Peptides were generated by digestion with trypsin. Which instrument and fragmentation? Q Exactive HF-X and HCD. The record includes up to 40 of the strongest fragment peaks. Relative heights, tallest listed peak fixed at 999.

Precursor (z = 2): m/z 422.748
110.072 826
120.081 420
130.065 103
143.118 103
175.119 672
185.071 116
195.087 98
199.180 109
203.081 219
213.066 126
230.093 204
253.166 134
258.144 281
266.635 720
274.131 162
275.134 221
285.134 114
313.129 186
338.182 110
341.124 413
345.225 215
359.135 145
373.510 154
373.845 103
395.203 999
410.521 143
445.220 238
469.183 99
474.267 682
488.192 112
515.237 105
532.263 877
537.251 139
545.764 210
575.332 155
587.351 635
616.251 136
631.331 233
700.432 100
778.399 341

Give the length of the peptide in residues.
Peptide length = 8 residues.

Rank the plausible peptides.
SGLIEAVR [99%]

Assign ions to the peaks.
175.119 is y1, 258.144 is b3, 345.225 is y3, 474.267 is y4, 587.351 is y5, 700.432 is y6

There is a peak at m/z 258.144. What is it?
The peak at m/z 258.144 is b3: the first 3 residues (SGL), charge 1+.